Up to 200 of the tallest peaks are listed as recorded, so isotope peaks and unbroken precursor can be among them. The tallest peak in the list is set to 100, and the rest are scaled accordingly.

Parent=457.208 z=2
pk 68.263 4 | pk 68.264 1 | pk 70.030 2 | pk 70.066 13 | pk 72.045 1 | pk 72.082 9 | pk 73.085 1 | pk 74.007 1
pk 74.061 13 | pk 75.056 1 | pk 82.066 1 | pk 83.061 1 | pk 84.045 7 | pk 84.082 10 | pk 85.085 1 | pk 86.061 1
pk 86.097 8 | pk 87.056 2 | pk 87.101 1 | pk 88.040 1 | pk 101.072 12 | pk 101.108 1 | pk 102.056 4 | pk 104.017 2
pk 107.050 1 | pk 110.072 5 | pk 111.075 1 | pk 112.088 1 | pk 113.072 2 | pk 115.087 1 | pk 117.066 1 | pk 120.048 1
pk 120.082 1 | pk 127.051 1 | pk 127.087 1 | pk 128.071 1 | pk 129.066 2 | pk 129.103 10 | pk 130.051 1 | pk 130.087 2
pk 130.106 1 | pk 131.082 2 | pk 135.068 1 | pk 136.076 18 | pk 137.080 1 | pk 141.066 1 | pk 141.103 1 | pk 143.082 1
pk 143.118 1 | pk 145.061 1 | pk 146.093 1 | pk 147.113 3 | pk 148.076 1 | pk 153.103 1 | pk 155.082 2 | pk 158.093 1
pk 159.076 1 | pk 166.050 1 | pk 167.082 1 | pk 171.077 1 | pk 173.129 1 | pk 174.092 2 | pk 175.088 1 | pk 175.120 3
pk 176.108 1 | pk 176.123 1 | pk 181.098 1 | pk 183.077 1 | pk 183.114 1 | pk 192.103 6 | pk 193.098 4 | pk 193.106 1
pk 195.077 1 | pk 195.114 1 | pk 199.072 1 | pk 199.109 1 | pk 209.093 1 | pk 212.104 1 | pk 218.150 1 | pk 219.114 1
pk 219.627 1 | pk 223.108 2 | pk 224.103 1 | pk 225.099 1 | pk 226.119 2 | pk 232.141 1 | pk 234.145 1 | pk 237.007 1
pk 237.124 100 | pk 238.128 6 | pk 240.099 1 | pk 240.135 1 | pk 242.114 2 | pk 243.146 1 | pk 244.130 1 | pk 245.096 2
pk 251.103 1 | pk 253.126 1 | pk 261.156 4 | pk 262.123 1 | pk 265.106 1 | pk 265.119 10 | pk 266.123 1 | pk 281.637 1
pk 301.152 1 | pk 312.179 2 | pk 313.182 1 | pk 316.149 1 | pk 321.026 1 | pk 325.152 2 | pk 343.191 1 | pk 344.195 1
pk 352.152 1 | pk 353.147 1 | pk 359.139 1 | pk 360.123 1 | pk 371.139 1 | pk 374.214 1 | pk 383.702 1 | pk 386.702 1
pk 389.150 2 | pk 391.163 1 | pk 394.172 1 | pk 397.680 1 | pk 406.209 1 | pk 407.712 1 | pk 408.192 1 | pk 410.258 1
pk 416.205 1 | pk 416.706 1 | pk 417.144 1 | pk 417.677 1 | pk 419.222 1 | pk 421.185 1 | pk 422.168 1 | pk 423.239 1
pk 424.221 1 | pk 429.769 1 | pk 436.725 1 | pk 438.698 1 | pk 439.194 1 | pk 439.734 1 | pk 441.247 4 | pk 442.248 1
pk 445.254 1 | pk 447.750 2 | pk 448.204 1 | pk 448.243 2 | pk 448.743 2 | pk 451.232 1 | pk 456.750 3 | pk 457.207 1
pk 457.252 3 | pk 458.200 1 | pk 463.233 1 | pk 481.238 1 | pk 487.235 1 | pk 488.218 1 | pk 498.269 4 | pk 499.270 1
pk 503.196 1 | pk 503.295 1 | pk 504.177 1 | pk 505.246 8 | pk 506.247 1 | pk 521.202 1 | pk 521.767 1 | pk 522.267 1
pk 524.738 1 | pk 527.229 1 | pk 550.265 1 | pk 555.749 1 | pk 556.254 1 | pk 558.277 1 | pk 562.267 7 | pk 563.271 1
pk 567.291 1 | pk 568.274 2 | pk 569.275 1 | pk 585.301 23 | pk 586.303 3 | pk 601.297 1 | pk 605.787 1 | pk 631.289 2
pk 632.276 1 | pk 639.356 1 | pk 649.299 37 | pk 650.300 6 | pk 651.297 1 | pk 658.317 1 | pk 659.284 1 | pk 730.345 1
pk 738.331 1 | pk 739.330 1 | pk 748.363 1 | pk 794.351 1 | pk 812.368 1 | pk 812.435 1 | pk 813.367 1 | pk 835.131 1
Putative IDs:
* TYSGPM[Oxidation]NK 0.99
Explained intensity: 67% | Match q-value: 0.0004 | Species: Homo sapiens | Observed mass: 912.401 Da
Ion assignments:
| m/z | ion |
|---|---|
| 147.113 | y_1 |
| 261.156 | y_2 |
| 408.192 | y_3 |
| 505.246 | y_4 |
| 253.126 | y_4 2+ |
| 562.267 | y_5 |
| 281.637 | y_5 2+ |
| 649.299 | y_6 |
| 325.152 | y_6 2+ |
| 812.368 | y_7 |
| 265.119 | b_2 |
| 352.152 | b_3 |
| 129.103 | y_1-H2O |
| 130.087 | y_1-NH3 |
| 243.146 | y_2-H2O |
| 244.130 | y_2-NH3 |
| 344.195 | y_3-CH4SO |
| 441.247 | y_4-CH4SO |
| 487.235 | y_4-H2O |
| 498.269 | y_5-CH4SO |
| 585.301 | y_6-CH4SO |
| 631.289 | y_6-H2O |
| 632.276 | y_6-NH3 |
| 316.149 | y_6-H2O 2+ |
| 748.363 | y_7-CH4SO |
| 794.351 | y_7-H2O |
| 397.680 | y_7-H2O 2+ |
| 391.163 | b_4-H2O |
| 488.218 | b_5-H2O |
| 74.061 | a_1 |
| 237.124 | a_2 |
| 448.204 | parent-H2O 2+ |
| 457.207 | parent 2+ |
| 117.066 | internal SG-CO |
| 127.051 | internal SG-H2O |
| 127.087 | internal GP-CO |
| 145.061 | internal SG |
| 155.082 | internal GP |
| 223.108 | internal YS-CO |
| 224.103 | internal SGP-H2O |
| 242.114 | internal SGP |
| 245.096 | internal PM[Oxidation] |
| 251.103 | internal YS |
| 359.139 | internal PM[Oxidation]N |
| 389.150 | internal SGPM[Oxidation] |
| 70.066 | immonium P |
| 84.082 | immonium K-NH3 |
| 87.056 | immonium N |
| 101.108 | immonium K |
| 136.076 | immonium Y |
| 85.085 | immonium K-NH3 M+1 |
| 130.106 | y_1-H2O M+1 |
| 137.080 | immonium Y M+1 |
| 238.128 | a_2 M+1 |
| 266.123 | b_2 M+1 |
| 442.248 | y_4-CH4SO M+1 |
| 499.270 | y_5-CH4SO M+1 |
| 506.247 | y_4 M+1 |
| 563.271 | y_5 M+1 |
| 586.303 | y_6-CH4SO M+1 |
| 650.300 | y_6 M+1 |
| 813.367 | y_7 M+1 |

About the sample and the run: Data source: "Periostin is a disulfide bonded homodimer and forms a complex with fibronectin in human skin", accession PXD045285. Source organism: Homo sapiens. Recorded for this sample: material: pulmonary fibroblasts; fraction: gel band 7; extract: silver-stained gel band, in-gel tryptic digest. The digestion used trypsin. Mass spectrometer Orbitrap Eclipse, fragmentation HCD.